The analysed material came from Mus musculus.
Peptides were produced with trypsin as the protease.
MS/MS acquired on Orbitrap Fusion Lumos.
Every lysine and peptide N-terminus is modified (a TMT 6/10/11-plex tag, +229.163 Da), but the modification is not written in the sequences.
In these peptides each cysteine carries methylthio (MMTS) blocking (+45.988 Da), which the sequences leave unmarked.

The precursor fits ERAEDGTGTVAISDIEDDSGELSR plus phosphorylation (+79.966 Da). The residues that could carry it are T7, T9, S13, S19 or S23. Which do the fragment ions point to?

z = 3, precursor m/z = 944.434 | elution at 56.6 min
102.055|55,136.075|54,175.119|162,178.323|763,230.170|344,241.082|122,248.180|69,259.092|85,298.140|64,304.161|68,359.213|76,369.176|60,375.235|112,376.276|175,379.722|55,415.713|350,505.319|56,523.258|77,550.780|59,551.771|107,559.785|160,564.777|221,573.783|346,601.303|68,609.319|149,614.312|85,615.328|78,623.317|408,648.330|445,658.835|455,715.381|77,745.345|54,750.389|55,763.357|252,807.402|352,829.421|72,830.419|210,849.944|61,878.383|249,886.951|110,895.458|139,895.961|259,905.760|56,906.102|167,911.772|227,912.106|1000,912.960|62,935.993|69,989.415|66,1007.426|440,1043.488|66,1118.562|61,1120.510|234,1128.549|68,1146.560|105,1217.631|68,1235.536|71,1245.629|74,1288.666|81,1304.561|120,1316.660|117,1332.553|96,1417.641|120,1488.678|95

Supporting ion data: b9²⁺ at 573.783, b10²⁺ at 623.317 and b11²⁺ at 658.835. Fit: S13, not T9. b9²⁺ at 573.783, b10²⁺ at 623.317 and b11²⁺ at 658.835 will fit S13 but will not fit T7. Take y6 at 648.330, y7 at 763.357 and y9 at 1007.426: this evidence fits S13 and not S19. S13 is the site: ERAEDGTGTVAIS(ph)DIEDDSGELSR.

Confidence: 0.99
Peak annotations:
E immonium	102.06
y1	175.12
whole tag	230.17
b1	359.21
y3	375.24
b5²⁺	415.71
b8²⁺	523.26
b9-H2O²⁺	564.78
b9²⁺	573.78
b10-H2O²⁺	614.31
b10²⁺	623.32
y6	648.33
b11²⁺	658.84
y7-H2O	745.35
y7	763.36
b14-H3PO4²⁺	807.40
b5	830.42
y8	878.38
parent-H3PO4³⁺	911.77
y9-H2O	989.42
y9	1007.43
b18-H3PO4²⁺	1043.49
a9	1118.56
y10	1120.51
b9-H2O	1128.55
b9	1146.56
a10	1217.63
y11	1235.54
b10	1245.63
a11	1288.67
y12-H3PO4	1304.56
b11	1316.66
y13-H3PO4	1417.64
y14-H3PO4	1488.68